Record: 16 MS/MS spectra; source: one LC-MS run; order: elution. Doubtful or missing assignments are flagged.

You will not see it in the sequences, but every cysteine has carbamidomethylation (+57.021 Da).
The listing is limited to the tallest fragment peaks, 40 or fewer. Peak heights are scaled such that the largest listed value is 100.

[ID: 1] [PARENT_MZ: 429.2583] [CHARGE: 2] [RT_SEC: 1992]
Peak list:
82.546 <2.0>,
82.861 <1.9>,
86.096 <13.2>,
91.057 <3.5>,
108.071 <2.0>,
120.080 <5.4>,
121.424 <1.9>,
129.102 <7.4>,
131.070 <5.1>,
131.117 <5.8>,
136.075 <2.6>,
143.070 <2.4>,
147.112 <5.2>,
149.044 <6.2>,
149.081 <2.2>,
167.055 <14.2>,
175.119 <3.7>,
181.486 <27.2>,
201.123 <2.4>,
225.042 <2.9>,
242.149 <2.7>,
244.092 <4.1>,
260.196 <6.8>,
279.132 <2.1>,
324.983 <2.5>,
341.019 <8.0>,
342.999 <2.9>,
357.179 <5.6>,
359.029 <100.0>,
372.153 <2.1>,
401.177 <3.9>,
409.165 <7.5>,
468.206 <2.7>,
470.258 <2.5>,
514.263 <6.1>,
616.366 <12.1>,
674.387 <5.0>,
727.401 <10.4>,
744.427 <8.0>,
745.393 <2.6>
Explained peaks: y1 at 147.112 | y2 at 260.196 | y5 at 616.366 | y6 at 744.427 | b2 at 242.149 | y1-H2O at 129.102 | y6-NH3 at 727.401 | b4-NH3 at 468.206 | imm L/I at 86.096
Best match: LQNEILK
Match confidence: about even

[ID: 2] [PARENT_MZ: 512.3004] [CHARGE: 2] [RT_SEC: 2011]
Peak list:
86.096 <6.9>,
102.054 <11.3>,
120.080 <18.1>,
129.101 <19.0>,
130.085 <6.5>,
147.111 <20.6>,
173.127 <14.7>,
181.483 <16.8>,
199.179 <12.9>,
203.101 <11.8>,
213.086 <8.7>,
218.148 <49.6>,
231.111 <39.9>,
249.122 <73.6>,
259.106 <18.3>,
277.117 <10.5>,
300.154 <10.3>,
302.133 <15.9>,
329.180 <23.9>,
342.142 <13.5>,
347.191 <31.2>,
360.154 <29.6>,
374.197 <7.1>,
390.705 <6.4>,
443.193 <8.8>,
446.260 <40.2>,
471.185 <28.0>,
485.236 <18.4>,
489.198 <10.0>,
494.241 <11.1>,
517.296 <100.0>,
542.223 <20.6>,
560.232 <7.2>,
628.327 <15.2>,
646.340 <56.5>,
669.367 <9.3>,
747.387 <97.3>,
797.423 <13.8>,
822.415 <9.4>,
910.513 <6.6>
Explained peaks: none made
Best match: unidentified
Several fragments fit a peptide of similar m/z: EFTEAVEAK, 2+, precursor 512.25. Ions: y1 at 147.111 | y2 at 218.148 | b2 at 277.117 | y3 at 347.191 | y4 at 446.260 | y5 at 517.296 | y6 at 646.340 | y7 at 747.387

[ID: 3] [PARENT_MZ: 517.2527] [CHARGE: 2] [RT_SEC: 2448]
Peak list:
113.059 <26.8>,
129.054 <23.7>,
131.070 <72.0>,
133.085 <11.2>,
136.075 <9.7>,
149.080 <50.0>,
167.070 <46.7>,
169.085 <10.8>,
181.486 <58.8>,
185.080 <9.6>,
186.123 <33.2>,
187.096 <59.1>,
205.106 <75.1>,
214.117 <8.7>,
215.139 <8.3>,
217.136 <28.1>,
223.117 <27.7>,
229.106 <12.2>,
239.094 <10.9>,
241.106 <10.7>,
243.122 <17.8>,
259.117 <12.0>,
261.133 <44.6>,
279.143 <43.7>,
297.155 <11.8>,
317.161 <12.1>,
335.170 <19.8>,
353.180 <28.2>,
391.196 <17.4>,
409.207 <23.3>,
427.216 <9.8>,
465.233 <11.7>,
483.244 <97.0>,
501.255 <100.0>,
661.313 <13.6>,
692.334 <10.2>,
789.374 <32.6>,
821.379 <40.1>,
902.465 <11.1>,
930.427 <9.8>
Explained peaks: y5 at 661.313 | y6 at 789.374 | y7 at 902.465 | a2 at 217.136
Best match: MLQEDELR
Match confidence: highly likely
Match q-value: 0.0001
Taxon: Homo sapiens

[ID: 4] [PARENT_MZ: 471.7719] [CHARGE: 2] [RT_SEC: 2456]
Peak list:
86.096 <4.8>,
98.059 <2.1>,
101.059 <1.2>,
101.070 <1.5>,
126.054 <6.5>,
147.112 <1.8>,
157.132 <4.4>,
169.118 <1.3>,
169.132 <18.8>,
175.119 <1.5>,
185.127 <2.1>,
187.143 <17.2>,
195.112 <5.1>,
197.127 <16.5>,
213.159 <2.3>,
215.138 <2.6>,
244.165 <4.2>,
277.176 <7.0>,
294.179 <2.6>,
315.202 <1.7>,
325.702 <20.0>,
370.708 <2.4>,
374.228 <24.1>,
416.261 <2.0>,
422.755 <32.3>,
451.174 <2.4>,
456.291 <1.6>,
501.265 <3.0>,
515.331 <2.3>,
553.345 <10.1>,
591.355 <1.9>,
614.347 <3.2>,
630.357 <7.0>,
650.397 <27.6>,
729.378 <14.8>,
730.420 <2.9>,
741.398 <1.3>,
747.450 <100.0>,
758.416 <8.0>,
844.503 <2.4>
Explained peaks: y1 at 175.119 | y3 at 416.261 | y4 at 515.331 | y5 at 630.357 | y6 at 758.416 | b2 at 185.127 | y6-H2O++ at 370.708 | a2 at 157.132 | imm L/I at 86.096 | imm Q at 101.070
Best match: ALQDVQIR
Match confidence: highly likely
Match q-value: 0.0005
Taxon: Homo sapiens
Further peaks fit a co-eluting peptide: VPPPPPIAR, 2+, precursor 472.29. Ions: b2 at 197.127 | b3 at 294.179 | y4 at 456.291 | y5 at 553.345 | y6 at 650.397 | y7 at 747.450 | y8 at 844.503

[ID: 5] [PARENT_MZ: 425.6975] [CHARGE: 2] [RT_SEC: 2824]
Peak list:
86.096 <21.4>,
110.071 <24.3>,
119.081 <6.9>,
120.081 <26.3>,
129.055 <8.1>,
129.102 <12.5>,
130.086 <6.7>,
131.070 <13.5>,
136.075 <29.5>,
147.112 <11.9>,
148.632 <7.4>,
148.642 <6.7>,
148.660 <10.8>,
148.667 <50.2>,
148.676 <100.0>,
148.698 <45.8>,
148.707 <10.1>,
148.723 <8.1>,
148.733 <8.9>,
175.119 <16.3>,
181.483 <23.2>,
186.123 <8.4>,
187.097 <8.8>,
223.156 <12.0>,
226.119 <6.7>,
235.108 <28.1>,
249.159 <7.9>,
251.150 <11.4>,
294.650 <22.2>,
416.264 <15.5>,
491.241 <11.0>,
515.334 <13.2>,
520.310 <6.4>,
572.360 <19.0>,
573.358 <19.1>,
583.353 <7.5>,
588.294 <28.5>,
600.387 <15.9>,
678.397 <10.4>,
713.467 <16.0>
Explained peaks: y1 at 175.119 | y4 at 491.241 | y5 at 588.294 | y5++ at 294.650 | a2 at 235.108 | imm F at 120.081
Best match: DFPQMGR
Match confidence: about even

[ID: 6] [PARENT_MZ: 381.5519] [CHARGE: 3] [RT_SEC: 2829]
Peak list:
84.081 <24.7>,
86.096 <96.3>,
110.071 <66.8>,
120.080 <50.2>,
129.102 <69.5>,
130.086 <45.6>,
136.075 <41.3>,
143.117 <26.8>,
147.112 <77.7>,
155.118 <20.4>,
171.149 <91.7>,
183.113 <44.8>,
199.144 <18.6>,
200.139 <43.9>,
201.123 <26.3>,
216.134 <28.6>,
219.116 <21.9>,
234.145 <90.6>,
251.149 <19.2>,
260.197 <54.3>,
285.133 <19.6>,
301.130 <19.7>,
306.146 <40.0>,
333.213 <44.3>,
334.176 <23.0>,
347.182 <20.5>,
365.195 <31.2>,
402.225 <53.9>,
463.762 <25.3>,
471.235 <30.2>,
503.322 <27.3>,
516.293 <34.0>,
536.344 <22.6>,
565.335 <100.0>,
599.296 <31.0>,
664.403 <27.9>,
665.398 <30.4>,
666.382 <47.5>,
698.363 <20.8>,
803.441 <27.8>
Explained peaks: none made
Best match: unknown

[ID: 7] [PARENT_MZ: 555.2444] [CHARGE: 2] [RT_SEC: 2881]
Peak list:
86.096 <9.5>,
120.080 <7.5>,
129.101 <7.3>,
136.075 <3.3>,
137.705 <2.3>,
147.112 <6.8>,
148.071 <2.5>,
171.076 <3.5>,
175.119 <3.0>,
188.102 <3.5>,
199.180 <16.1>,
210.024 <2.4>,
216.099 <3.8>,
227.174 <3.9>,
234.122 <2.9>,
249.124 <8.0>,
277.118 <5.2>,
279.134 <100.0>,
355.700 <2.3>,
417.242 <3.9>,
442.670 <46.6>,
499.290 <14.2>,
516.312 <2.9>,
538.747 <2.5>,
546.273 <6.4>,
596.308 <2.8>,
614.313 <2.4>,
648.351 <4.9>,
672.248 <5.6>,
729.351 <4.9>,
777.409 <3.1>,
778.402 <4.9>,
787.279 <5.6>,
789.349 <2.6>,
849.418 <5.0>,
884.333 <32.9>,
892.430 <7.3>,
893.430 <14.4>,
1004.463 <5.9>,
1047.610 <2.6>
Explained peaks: none made
Best match: unknown

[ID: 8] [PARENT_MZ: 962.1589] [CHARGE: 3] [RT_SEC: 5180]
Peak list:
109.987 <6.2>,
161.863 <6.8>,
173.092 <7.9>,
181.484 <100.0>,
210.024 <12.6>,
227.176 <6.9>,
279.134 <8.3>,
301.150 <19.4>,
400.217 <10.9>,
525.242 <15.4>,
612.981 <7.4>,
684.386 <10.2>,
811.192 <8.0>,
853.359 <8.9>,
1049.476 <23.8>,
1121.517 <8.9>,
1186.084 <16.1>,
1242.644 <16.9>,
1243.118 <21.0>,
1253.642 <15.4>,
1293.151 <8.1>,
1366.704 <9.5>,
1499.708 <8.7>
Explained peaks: y22++ at 1243.118 | b2 at 173.092 | b4 at 301.150 | b5 at 400.217
Best match: ATAGVEALQLVDREAKPHMESYNAGVK
Match confidence: about even

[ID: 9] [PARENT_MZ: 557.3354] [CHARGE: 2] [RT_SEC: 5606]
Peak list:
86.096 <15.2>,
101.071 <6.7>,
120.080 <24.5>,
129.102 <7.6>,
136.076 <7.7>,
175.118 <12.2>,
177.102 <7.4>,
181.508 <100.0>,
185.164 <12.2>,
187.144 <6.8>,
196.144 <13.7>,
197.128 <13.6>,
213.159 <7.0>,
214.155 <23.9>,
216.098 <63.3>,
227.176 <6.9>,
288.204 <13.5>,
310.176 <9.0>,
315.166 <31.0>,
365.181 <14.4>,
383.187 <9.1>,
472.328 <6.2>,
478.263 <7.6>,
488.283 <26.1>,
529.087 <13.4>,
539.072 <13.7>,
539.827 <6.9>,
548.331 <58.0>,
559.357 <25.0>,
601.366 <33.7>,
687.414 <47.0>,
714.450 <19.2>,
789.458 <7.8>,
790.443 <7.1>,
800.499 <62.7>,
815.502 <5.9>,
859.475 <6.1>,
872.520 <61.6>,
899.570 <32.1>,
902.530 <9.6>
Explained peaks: y1 at 175.118 | y2 at 288.204 | y4 at 488.283 | y5 at 601.366 | y6 at 714.450 | y7 at 815.502 | y8 at 872.520 | b4-NH3 at 383.187 | a1 at 101.071 | a2 at 214.155 | prec-H2O++ at 548.331 | imm L/I at 86.096
Best match: QIGTLLAELR
Match confidence: almost certain
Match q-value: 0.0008
Taxon: Homo sapiens

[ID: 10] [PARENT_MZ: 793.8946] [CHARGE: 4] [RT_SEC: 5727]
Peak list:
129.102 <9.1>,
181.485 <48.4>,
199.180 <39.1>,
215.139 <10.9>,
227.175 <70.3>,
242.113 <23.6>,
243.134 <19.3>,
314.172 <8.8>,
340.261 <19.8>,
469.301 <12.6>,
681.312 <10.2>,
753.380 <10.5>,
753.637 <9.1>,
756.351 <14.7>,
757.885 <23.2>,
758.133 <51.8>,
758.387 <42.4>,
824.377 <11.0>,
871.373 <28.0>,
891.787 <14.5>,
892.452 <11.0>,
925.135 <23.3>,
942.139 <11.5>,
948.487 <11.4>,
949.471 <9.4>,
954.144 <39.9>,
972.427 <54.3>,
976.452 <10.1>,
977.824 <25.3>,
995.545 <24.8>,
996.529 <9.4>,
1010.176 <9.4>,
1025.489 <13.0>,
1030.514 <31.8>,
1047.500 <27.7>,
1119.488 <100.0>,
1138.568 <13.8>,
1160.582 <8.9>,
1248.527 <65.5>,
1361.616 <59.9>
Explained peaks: y5 at 681.312 | y8 at 1025.489 | y9 at 1138.568 | y24+++ at 925.135 | y25+++ at 954.144 | y26+++ at 977.824 | y27+++ at 1010.176 | y27++++ at 757.885 | b3 at 242.113 | y1-H2O at 129.102 | y27++++ isotope at 758.133 | y27++++ 2nd isotope at 758.387
Best match: SGPASTFNDRVFASELNAGIIKTDQNYEK
Match confidence: highly likely
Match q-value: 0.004
Taxon: Homo sapiens
Further peaks fit a co-eluting peptide: LLLEFTDTSYEEK, 2+, precursor 794.39. Ions: b2 at 227.175 | b3 at 340.261 | b4 at 469.301 | y7 at 871.373 | y9 at 1119.488 | y10 at 1248.527 | y11 at 1361.616

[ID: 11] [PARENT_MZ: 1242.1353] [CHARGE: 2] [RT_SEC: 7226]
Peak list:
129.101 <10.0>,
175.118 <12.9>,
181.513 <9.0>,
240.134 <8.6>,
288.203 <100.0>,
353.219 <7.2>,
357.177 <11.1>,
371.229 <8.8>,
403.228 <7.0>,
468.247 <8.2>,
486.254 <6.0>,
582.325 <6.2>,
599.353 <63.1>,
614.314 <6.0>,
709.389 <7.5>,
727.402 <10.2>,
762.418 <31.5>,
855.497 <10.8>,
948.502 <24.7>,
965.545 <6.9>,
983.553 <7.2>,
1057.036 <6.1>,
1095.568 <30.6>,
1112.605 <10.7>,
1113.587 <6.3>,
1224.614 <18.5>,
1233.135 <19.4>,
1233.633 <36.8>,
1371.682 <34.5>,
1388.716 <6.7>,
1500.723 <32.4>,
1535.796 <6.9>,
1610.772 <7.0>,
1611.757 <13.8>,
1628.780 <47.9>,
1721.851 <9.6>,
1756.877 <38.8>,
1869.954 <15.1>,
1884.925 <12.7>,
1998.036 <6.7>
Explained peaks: y1 at 175.118 | y2 at 288.203 | y3 at 403.228 | y5 at 599.353 | y6 at 762.418 | y7 at 948.502 | y8 at 1095.568 | y9 at 1224.614 | y10 at 1371.682 | y11 at 1500.723 | y12 at 1628.780 | y13 at 1756.877 | y14 at 1869.954 | y15 at 1998.036 | y16++ at 1057.036 | y17++ at 1113.587 | b3 at 371.229 | b4 at 486.254 | b5 at 614.314 | b6 at 727.402 | b7 at 855.497 | b8 at 983.553 | b9 at 1112.605 | b11 at 1388.716 | b12 at 1535.796 | b13 at 1721.851 | b14 at 1884.925 | y5-NH3 at 582.325 | y12-H2O at 1610.772 | y12-NH3 at 1611.757 | b2-H2O at 240.134 | b3-H2O at 353.219 | b4-H2O at 468.247 | b6-H2O at 709.389 | b8-H2O at 965.545 | prec-H2O++ at 1233.135 | prec-NH3++ at 1233.633 | int(LDQ) at 357.177
Best match: EKLDQLKQEFEFWYPVDLR
Match confidence: almost certain
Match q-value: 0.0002
Taxon: Homo sapiens

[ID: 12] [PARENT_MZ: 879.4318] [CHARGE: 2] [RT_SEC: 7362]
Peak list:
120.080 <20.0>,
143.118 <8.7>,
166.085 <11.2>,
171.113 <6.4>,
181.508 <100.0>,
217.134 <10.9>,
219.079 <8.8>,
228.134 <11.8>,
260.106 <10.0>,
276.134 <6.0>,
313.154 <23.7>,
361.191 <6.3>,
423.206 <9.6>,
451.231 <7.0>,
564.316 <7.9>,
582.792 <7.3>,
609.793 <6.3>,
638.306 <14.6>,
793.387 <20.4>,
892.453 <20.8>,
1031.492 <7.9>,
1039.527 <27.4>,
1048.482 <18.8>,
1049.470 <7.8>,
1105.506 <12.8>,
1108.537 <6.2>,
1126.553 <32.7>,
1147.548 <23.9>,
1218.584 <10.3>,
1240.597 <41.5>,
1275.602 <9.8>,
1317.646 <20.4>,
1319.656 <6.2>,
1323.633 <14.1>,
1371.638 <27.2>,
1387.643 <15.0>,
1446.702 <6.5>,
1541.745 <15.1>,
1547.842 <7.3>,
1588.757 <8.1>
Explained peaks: none made
Best match: no confident match

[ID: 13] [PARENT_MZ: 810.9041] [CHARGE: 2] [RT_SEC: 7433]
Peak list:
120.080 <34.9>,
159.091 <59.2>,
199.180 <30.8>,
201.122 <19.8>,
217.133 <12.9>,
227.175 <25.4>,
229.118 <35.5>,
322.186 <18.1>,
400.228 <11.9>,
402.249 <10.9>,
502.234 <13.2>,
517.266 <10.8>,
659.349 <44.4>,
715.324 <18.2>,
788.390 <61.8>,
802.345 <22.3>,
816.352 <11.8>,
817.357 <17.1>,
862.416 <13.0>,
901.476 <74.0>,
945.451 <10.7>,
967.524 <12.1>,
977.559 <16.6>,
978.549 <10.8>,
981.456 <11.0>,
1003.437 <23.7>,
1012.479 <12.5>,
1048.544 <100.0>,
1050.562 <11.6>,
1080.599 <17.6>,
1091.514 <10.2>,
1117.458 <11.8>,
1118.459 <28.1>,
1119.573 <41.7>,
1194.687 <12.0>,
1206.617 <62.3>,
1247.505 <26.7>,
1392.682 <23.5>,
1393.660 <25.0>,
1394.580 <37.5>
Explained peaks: y3 at 402.249 | y4 at 517.266 | y6 at 659.349 | y7 at 788.390 | y8 at 901.476 | y9 at 1048.544 | y10 at 1119.573 | y11 at 1206.617 | y12 at 1392.682 | b2 at 229.118 | b4 at 502.234 | a2 at 201.122 | imm F at 120.080 | imm W at 159.091
Best match: VEWSAFLEAADNLR
Match confidence: almost certain
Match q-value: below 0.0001
Taxon: Homo sapiens

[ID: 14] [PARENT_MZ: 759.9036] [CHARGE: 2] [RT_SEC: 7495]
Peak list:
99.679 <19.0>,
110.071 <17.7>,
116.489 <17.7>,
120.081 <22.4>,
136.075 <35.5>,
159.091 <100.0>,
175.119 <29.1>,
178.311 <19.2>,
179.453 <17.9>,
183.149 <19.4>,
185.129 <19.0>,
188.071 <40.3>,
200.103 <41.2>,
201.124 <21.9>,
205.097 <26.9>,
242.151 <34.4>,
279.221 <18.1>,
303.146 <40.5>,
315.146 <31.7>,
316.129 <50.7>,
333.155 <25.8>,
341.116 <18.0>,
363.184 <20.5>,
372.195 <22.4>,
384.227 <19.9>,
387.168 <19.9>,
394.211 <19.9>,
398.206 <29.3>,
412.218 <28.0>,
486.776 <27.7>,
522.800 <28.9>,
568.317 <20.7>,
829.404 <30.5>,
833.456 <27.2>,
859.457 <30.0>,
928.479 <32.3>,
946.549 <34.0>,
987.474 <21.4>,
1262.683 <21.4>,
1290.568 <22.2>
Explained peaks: none made
Best match: unknown

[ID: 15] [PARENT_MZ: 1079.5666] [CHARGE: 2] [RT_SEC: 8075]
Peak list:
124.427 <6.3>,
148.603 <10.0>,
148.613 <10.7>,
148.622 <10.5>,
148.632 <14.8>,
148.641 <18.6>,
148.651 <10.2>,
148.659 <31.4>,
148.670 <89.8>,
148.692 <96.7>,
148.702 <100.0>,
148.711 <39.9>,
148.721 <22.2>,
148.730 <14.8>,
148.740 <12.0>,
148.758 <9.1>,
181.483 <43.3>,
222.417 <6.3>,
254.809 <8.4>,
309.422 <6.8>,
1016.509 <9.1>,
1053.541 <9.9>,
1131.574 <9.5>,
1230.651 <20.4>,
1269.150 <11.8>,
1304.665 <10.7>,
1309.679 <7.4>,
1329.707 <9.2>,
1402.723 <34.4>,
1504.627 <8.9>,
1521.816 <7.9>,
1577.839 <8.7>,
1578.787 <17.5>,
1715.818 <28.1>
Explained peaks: none made
Best match: unidentified
Several fragments fit a peptide of similar m/z: IDLGVHVDGFIANVAHTFVVDVAQGTQVTGR, 3+, precursor 1079.23. Ions: b10 at 1053.541 | y11 at 1131.574 | y12 at 1230.651 | y13 at 1329.707 | b15 at 1521.816 | y15 at 1577.839

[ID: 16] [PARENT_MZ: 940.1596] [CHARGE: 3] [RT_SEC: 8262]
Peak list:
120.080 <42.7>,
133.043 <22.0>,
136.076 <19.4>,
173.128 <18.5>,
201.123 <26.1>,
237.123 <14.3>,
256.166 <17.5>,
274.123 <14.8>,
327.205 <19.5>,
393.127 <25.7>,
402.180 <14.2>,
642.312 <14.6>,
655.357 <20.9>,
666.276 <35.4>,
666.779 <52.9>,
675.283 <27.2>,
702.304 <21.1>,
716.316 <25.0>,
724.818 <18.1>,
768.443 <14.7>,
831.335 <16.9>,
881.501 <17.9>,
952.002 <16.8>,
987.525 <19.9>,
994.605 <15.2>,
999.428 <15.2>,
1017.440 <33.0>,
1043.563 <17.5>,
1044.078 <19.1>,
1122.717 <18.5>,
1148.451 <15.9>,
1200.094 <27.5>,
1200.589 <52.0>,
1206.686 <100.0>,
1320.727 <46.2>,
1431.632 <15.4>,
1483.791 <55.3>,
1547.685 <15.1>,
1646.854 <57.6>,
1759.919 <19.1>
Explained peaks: y5 at 655.357 | y6 at 768.443 | y8 at 994.605 | y10 at 1206.686 | y11 at 1320.727 | y12 at 1483.791 | y13 at 1646.854 | y14 at 1759.919 | y18++ at 1043.563 | b3 at 393.127 | b6-NH3 at 716.316 | int(AIA) at 256.166 | int(AIAA) at 327.205 | int(CLQ) at 402.180 | imm C(cam) at 133.043 | imm Y at 136.076
Best match: TMCLQVAIAALYYNPDLLLHTLER
Match confidence: highly likely
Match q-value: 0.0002
Taxon: Homo sapiens

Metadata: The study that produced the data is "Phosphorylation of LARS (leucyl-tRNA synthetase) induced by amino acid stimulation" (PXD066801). Organism of origin: Homo sapiens. Experimental condition: strain: HEK293T; material: cells; genotype: overexpression of FLAG-tagged LARS; extract: anti-FLAG affinity purification, in-gel digest of LARS band. Protein cleavage by trypsin. The experiment used Orbitrap Eclipse as its mass spectrometer.